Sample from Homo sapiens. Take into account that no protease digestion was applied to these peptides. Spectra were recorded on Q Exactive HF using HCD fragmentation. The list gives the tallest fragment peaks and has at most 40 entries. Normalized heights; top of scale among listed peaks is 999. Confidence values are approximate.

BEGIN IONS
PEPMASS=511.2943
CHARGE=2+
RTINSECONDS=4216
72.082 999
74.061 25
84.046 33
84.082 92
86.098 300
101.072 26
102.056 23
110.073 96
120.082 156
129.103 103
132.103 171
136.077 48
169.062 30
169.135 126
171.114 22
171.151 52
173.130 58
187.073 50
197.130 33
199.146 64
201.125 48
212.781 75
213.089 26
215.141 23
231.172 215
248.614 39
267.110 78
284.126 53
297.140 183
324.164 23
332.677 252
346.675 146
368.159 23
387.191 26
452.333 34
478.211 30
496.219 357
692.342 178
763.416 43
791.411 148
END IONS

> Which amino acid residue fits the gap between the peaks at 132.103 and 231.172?
The residue matching the gap of 99.069 is valine (V), residue mass 99.068.

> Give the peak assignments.
  132.103 y_1 +L
  231.172 y_2 +V
  267.110 b_2 +HE
  368.159 b_3 +T
  496.219 b_4 +Q
  248.614 b_4^2
  297.140 b_5^2 +P
  692.342 b_6 +V
  346.675 b_6^2
  791.411 b_7 +V
  478.211 b_4-H2O
  763.416 a_7
  169.135 int(PV-CO)
  171.151 int(VV-CO)
  197.130 int(PV)
  199.146 int(VV)
  72.082 V immonium
  74.061 T immonium
  84.046 E-H2O immonium
  86.098 L/I immonium
  101.072 Q immonium
  102.056 E immonium
  110.073 H immonium

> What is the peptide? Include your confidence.
HETQPVVVL, probability 0.99

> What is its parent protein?
Protocadherin-23 (DCHS2, Q6V1P9), residues 940 to 948.

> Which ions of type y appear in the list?
y1 and y2.